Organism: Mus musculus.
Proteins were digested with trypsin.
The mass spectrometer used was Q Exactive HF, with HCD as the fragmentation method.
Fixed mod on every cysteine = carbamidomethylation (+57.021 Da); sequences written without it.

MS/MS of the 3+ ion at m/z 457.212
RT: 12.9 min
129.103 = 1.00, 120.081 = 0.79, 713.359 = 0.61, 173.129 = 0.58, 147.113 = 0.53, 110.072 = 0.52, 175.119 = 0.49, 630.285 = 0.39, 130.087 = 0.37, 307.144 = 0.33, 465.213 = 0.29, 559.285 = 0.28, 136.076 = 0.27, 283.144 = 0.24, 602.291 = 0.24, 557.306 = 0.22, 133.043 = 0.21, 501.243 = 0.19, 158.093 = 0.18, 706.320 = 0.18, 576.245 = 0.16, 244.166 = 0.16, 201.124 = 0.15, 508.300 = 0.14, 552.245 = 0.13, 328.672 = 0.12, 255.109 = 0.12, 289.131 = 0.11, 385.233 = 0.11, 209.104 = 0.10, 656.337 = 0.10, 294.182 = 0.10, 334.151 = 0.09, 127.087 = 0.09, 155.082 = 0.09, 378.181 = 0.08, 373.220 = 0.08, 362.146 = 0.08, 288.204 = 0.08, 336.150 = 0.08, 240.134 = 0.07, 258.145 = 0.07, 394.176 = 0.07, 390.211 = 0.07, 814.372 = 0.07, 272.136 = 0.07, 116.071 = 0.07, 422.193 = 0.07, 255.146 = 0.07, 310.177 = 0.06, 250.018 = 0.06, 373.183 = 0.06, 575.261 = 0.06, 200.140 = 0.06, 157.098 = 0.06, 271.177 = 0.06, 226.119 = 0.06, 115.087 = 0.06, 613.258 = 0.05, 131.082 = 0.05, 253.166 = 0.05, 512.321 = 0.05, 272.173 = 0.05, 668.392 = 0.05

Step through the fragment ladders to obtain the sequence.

The precursor, m/z 457.212 with charge state 3+, has neutral mass 1368.614 Da.

y series, C-terminal residue first, counted from water plus a proton (19.018):
y1 147.113: +128.095 = K
y2 307.144: +160.031 = C(+57.02)
y3 378.181: +71.037 = A
y4 465.213: +87.032 = S
Going from the last y ion to the whole peptide (MH+): 904.41 = an unread stretch

The b-ion series, read from the N-terminus, with a start of 1.007 (one proton):
b2 272.136: +271.129 = a gap that could be D + R
b3 373.183: +101.047 = T
b4 501.243: +128.060 = Q
b5 630.285: +129.042 = E

Across the two ladders, b 630.285 to the complement of y 465.213: 275.13 = a gap that could be F + Q, or K + M(+15.99)

So far the sequence reads <271.129>TQE<275.13>SACK, with masses in place of the unread parts.

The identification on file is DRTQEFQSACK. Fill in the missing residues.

DR weighs 271.128, for the gap of 271.129.
FQ weighs 275.127, for the gap of 275.13.
The whole peptide comes to 1368.609 Da, against 1368.614 measured.

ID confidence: very high, 99%
Marked peaks: 147.113 -> y1; 307.144 -> y2; 378.181 -> y3; 465.213 -> y4; 272.136 -> b2; 373.183 -> b3; 501.243 -> b4; 630.285 -> b5; 129.103 -> y1-H2O; 130.087 -> y1-NH3; 289.131 -> y2-H2O; 575.261 -> y5-H2O; 576.245 -> y5-NH3; 255.109 -> b2-NH3; 613.258 -> b5-NH3; 602.291 -> a5; 120.081 -> immonium F; 133.043 -> immonium C(cam)